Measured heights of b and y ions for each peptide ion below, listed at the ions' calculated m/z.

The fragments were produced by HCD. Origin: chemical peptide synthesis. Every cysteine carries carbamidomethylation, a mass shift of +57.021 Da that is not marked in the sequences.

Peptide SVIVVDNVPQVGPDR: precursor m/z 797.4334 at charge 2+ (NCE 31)
<peaks>
(175.119, 6) "y1"
(187.108, 23) "b2"
(300.192, 48) "b3"
(384.704, 1) "y7^2"
(387.199, 4) "y3"
(399.260, 27) "b4"
(444.220, 23) "y4"
(498.329, 4) "b5"
(543.289, 5) "y5"
(613.356, 2) "b6"
(671.347, 2) "y6"
(727.398, 4) "b7"
(768.400, 100) "y7"
(826.467, 9) "b8"
(867.468, 9) "y8"
(981.511, 15) "y9"
(1096.538, 33) "y10"
(1195.607, 33) "y11"
(1294.675, 13) "y12"
(1407.759, 2) "y13"
</peaks>

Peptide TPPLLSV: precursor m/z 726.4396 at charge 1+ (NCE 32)
<peaks>
(199.108, 51) "b2"
(205.118, 2) "y2"
(296.160, 50) "b3"
(318.202, 6) "y3"
(409.245, 82) "b4"
(522.329, 70) "b5"
(528.339, 29) "y5"
(609.361, 17) "b6"
(625.392, 100) "y6"
</peaks>

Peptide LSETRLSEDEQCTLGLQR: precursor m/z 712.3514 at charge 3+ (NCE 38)
<peaks>
(175.119, 38) "y1"
(201.123, 29) "b2"
(303.178, 15) "y2"
(416.262, 10) "y3"
(473.283, 100) "y4"
(580.775, 4) "b10^2"
(586.367, 55) "y5"
(587.315, 11) "b5"
(687.415, 59) "y6"
(700.399, 4) "b6"
(787.431, 7) "b7"
(847.445, 59) "y7"
(903.444, 11) "y15^2"
(916.473, 16) "b8"
(967.965, 4) "y16^2"
(975.504, 12) "y8"
(1011.481, 17) "y17^2"
(1031.500, 49) "b9"
(1160.543, 31) "b10"
(1288.602, 12) "b11"
</peaks>

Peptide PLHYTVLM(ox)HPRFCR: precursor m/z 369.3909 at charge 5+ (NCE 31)
<peaks>
(174.605, 4) "b3^2"
(175.119, 8) "y1"
(211.144, 2) "b2"
(245.795, 3) "y5^3"
(256.137, 1) "b4^2"
(291.482, 3) "y6^3"
(306.661, 5) "b5^2"
(319.663, 3) "y4^2"
(335.150, 2) "y2"
(348.203, 15) "b3"
(356.195, 2) "b6^2"
(368.190, 100) "y5^2"
(378.188, 2) "y8^3"
(436.719, 23) "y6^2"
(482.218, 8) "y3"
(510.237, 9) "y7^2"
(511.266, 3) "b4"
(566.779, 14) "y8^2"
(612.314, 5) "b5"
(616.313, 4) "y9^2"
(666.837, 2) "y10^2"
(711.382, 6) "b6"
(735.372, 2) "y5"
(824.466, 2) "b7"
</peaks>

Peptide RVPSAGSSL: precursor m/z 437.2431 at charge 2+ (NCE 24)
<peaks>
(132.102, 45) "y1"
(219.134, 74) "y2"
(256.177, 20) "b2"
(284.664, 12) "b6^2"
(306.166, 6) "y3"
(328.180, 6) "b7^2"
(353.230, 2) "b3"
(363.187, 17) "y4"
(371.696, 5) "b8^2"
(434.225, 2) "y5"
(440.262, 8) "b4"
(511.299, 26) "b5"
(521.257, 2) "y6"
(568.320, 45) "b6"
(618.309, 18) "y7"
(655.352, 100) "b7"
(742.384, 94) "b8"
</peaks>

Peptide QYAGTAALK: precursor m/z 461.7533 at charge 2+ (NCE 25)
<peaks>
(147.113, 19) "y1"
(260.197, 13) "y2"
(292.129, 10) "b2"
(316.192, 11) "y7^2"
(331.234, 10) "y3"
(363.166, 4) "b3"
(397.724, 3) "y8^2"
(402.271, 21) "y4"
(503.319, 17) "y5"
(560.340, 83) "y6"
(631.377, 100) "y7"
(776.394, 2) "b8"
(794.441, 9) "y8"
</peaks>

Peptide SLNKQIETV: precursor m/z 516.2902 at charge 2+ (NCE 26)
<peaks>
(118.086, 31) "y1"
(201.123, 45) "b2"
(219.134, 100) "y2"
(315.166, 4) "b3"
(342.706, 2) "b6^2"
(348.177, 8) "y3"
(407.227, 15) "b7^2"
(443.261, 11) "b4"
(457.751, 20) "b8^2"
(472.774, 1) "y8^2"
(571.320, 25) "b5"
(589.319, 3) "y5"
(684.404, 39) "b6"
(717.414, 9) "y6"
(813.446, 88) "b7"
(831.457, 55) "y7"
(914.494, 19) "b8"
</peaks>

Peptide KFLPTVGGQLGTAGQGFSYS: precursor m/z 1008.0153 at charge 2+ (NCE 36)
<peaks>
(269.113, 50) "y2"
(276.171, 17) "b2"
(356.145, 10) "y3"
(389.255, 100) "b3"
(486.307, 3) "b4"
(503.214, 5) "y4"
(521.308, 3) "b10^2"
(549.819, 3) "b11^2"
(560.235, 5) "y5"
(587.355, 13) "b5"
(600.343, 7) "b12^2"
(635.861, 4) "b13^2"
(664.372, 4) "b14^2"
(686.424, 44) "b6"
(688.294, 7) "y6"
(743.445, 10) "b7"
(745.315, 6) "y7"
(756.912, 18) "b16^2"
(800.466, 6) "b8"
(816.352, 3) "y8"
(830.446, 2) "b17^2"
(928.525, 24) "b9"
(974.421, 4) "y10"
(1041.609, 20) "b10"
(1087.505, 2) "y11"
(1098.631, 8) "b11"
(1199.678, 11) "b12"
(1270.715, 12) "b13"
(1327.737, 5) "b14"
</peaks>

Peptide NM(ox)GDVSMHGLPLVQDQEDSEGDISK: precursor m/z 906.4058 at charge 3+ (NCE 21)
<peaks>
(147.113, 7) "y1"
(234.145, 20) "y2"
(262.086, 33) "b2"
(347.229, 7) "y3"
(519.277, 13) "y5"
(529.723, 33) "b10^2"
(578.250, 13) "b11^2"
(634.792, 67) "b12^2"
(675.786, 27) "y12^2"
(684.326, 67) "b13^2"
(725.321, 20) "y13^2"
(735.352, 13) "y7"
(748.355, 53) "b14^2"
(805.869, 27) "b15^2"
(830.389, 100) "y15^2"
(850.379, 33) "y8"
(869.898, 27) "b16^2"
(888.334, 7) "b8"
(934.419, 27) "b17^2"
(979.421, 47) "y9"
(1049.491, 7) "y19^2"
(1058.439, 100) "b10"
(1093.008, 20) "y20^2"
(1107.480, 27) "y10"
(1185.994, 7) "b22^2"
(1222.507, 60) "y11"
(1228.566, 80) "y23^2"
(1242.536, 13) "b23^2"
(1268.576, 13) "b12"
(1350.566, 47) "y12"
(1367.645, 13) "b13"
(1449.634, 13) "y13"
(1659.771, 7) "y15"
</peaks>

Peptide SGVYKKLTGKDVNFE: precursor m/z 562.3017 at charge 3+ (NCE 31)
<peaks>
(145.061, 12) "b2"
(148.060, 94) "y1"
(244.129, 28) "b3"
(295.129, 74) "y2"
(388.737, 10) "b7^2"
(407.193, 8) "b4"
(409.172, 3) "y3"
(439.261, 4) "b8^2"
(531.819, 8) "b10^2"
(535.287, 5) "b5"
(575.809, 4) "y10^2"
(589.332, 15) "b11^2"
(638.867, 47) "b12^2"
(639.856, 16) "y11^2"
(663.382, 12) "b6"
(695.888, 100) "b13^2"
(721.388, 28) "y12^2"
(769.422, 52) "b14^2"
(770.922, 8) "y13^2"
(776.466, 6) "b7"
(799.433, 5) "y14^2"
(808.384, 8) "y7"
(877.514, 4) "b8"
(909.431, 9) "y8"
(934.536, 2) "b9"
(1022.515, 3) "y9"
(1150.610, 2) "y10"
(1276.726, 1) "b12"
</peaks>

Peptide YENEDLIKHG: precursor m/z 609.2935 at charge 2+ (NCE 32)
<peaks>
(213.098, 100) "y2"
(293.113, 58) "b2"
(341.193, 65) "y3"
(407.156, 14) "b3"
(454.277, 18) "y4"
(463.241, 27) "y8^2"
(527.762, 20) "y9^2"
(567.361, 21) "y5"
(682.388, 34) "y6"
(811.431, 23) "y7"
(925.474, 87) "y8"
(1054.516, 22) "y9"
</peaks>

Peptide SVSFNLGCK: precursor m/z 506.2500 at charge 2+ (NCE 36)
<peaks>
(147.113, 16) "y1"
(187.108, 54) "b2"
(274.140, 6) "b3"
(307.143, 38) "y2"
(364.165, 70) "y3"
(477.249, 40) "y4"
(591.292, 40) "y5"
(738.360, 19) "y6"
(825.392, 100) "y7"
</peaks>